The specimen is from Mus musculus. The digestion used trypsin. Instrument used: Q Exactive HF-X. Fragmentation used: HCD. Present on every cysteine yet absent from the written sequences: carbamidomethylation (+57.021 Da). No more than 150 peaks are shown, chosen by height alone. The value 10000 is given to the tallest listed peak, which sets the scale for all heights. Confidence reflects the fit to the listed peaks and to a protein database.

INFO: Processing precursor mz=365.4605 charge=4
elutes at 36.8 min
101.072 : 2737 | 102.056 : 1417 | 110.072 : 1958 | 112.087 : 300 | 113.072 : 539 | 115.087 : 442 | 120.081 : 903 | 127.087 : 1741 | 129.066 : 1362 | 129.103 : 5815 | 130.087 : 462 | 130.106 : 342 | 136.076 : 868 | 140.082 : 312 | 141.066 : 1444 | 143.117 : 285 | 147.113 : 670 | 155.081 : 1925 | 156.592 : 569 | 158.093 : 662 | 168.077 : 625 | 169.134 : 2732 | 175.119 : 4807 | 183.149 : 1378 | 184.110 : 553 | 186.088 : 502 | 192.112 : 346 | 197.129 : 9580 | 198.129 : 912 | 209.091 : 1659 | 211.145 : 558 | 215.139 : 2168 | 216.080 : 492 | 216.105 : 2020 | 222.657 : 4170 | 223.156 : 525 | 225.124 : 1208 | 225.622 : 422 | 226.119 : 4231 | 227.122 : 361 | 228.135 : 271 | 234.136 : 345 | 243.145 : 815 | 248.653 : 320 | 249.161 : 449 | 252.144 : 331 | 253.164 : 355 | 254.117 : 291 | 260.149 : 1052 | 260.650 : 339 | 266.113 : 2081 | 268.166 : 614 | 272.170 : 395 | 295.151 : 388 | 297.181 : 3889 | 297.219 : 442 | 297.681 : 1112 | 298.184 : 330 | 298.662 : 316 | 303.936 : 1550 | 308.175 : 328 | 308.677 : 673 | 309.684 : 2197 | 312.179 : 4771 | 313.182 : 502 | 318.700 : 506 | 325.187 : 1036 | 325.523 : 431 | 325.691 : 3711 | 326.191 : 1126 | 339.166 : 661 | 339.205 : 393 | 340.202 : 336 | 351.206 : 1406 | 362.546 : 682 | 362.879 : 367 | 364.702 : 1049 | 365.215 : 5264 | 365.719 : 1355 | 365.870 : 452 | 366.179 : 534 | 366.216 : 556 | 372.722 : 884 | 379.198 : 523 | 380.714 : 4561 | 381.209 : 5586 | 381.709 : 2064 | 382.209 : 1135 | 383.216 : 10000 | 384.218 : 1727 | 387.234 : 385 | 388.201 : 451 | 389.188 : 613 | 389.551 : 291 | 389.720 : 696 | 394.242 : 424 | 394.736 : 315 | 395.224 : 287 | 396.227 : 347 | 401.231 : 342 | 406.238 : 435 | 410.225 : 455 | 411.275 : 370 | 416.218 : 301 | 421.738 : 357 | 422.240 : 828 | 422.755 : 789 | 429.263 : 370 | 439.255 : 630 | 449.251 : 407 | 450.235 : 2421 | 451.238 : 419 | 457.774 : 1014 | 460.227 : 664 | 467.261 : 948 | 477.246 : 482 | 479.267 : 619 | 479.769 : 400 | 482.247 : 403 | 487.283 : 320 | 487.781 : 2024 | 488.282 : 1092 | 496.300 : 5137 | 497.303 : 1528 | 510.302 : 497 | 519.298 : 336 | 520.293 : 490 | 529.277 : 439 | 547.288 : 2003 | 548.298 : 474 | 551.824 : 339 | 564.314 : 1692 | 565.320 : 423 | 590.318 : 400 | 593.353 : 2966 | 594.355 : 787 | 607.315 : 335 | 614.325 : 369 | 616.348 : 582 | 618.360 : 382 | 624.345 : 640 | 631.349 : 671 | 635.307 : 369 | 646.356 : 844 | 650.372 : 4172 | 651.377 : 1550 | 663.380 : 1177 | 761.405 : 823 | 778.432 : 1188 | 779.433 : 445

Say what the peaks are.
[(175.119, "y1+"), (312.179, "y2+"), (156.592, "y2++"), (383.216, "y3+"), (192.112, "y3++"), (496.300, "y4+"), (248.653, "y4++"), (593.353, "y5+"), (297.181, "y5++"), (650.372, "y6+"), (325.691, "y6++"), (778.432, "y7+"), (389.720, "y7++"), (260.149, "y7+++"), (439.255, "y8++"), (487.781, "y9++"), (551.824, "y10++"), (406.238, "y11+++"), (158.093, "y1-NH3+"), (295.151, "y2-NH3+"), (761.405, "y7-NH3+"), (381.209, "y7-NH3++"), (225.124, "b2-H2O+"), (339.166, "b3-H2O+"), (467.261, "b4-H2O+"), (234.136, "b4-H2O++"), (564.314, "b5-H2O+"), (663.380, "b6-H2O+"), (396.227, "b7-H2O++"), (102.056, "a1+"), (215.139, "a2+"), (127.087, "GP-CO internal"), (155.081, "GP internal"), (169.134, "PV-CO internal"), (183.149, "PL-CO internal"), (186.088, "QG internal"), (197.129, "PV internal"), (211.145, "PL internal"), (228.135, "LN internal"), (243.145, "NK internal"), (268.166, "GPL internal"), (325.187, "PVQ internal"), (339.205, "GPLA internal"), (382.209, "PVQG internal"), (101.072, "immonium Q"), (110.072, "immonium H"), (112.087, "immonium R-NH3"), (297.681, "y5++ 13C"), (298.184, "y5++ 13C2"), (313.182, "y2+ 13C"), (326.191, "y6++ 13C"), (381.709, "y7-NH3++ 13C"), (384.218, "y3+ 13C"), (488.282, "y9++ 13C"), (497.303, "y4+ 13C"), (565.320, "b5-H2O+ 13C"), (594.355, "y5+ 13C"), (651.377, "y6+ 13C"), (779.433, "y7+ 13C")]

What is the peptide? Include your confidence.
ELNKPVQGPLAHR (firm)

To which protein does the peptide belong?
von Willebrand factor A domain-containing protein 5A (Vwa5a, Q99KC8), residues 594 to 606.

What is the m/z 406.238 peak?
The peak at m/z 406.238 is assigned to y11+++, which represents the last 11 residues (NKPVQGPLAHR), charge 3+.